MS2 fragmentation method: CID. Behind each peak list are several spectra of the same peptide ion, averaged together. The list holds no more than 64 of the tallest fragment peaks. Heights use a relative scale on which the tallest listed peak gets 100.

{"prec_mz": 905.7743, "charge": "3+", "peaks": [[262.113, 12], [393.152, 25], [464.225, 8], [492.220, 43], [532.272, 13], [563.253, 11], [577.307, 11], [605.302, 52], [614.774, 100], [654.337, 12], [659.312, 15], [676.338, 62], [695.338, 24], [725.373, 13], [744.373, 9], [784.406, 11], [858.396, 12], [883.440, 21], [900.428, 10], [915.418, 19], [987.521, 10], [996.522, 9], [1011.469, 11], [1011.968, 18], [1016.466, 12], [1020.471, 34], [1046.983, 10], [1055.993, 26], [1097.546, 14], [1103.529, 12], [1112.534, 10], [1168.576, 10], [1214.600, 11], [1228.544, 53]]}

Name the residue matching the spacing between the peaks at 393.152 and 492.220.
The spacing of 99.068 matches valine (V), whose residue mass is 99.068.

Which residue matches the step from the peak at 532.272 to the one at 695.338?
Peak-to-peak difference 163.066; matches tyrosine (Y), residue mass 163.063.

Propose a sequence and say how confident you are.
1. FNMVIAPTLNLDGTPDTGYYTQAGR [near certain, 99%]

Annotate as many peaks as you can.
y11^2 = 614.77, b6 = 676.34, y11 = 1228.54, b5 = 605.30, b4 = 492.22, y19^2 = 1020.47, y20^2 = 1055.99, b3 = 393.15, y6 = 695.34, y8 = 915.42, y19-17^2 = 1011.97, b6-17 = 659.31, y5 = 532.27, PTLNLD internal = 654.34, b2 = 262.11, y7 = 858.40, y9 = 1016.47, y21-18^2 = 1103.53, y19-18^2 = 1011.47, a5 = 577.31, y21^2 = 1112.53, y20-18^2 = 1046.98, b9 = 987.52, a4 = 464.23

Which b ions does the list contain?
b2, b3, b4, b5, b6 and b9.

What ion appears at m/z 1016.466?
The ion at m/z 1016.466 is y9, corresponding to the last 9 residues (TGYYTQAGR), charge 1+.

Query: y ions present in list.
y5, y6, y7, y8, y9, y11, y19, y20 and y21.